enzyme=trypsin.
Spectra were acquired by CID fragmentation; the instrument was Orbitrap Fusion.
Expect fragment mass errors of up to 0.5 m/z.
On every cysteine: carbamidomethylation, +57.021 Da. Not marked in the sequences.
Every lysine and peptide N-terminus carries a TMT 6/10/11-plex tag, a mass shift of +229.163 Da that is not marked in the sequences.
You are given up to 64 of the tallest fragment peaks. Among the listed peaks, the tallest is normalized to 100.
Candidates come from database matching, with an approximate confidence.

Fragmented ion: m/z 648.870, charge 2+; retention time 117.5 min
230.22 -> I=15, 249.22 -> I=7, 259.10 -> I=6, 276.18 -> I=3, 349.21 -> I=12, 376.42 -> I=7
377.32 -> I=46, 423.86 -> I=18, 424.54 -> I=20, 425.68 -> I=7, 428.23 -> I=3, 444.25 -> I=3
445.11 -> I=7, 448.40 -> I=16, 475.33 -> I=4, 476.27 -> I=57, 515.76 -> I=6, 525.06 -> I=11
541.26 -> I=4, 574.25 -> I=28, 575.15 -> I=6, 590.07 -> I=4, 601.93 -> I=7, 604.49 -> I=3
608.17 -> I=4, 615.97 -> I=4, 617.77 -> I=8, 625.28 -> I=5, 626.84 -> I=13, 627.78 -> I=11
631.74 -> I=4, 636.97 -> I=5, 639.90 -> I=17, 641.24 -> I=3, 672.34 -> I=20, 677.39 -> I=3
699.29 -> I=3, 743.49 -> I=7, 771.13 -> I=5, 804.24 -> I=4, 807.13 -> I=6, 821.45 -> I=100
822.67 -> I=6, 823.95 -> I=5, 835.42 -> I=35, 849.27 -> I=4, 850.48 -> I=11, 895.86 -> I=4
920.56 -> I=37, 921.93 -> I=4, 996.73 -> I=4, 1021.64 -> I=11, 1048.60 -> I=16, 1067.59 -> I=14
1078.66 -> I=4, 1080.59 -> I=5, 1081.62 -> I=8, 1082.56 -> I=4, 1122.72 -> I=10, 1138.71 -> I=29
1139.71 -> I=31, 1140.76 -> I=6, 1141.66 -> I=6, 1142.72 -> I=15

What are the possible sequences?
FVPVYWTR - 0.99

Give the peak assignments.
[(821.45, "y6+"), (476.27, "b2+"), (377.32, "b1+"), (920.56, "y7+"), (835.42, "b5+"), (672.34, "b4+"), (639.90, "precursor-H2O++"), (448.40, "a2+"), (349.21, "a1+"), (1021.64, "b6+"), (1122.72, "b7+"), (259.10, "y2-NH3+"), (625.28, "y4+"), (444.25, "y3-H2O+"), (276.18, "y2+")]

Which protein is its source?
Uncharacterized protein (PAPYR_1802, A0ABQ8US66), residues 7383 to 7390; the same sequence is also encoded elsewhere (other genes: 1).

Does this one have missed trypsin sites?
None.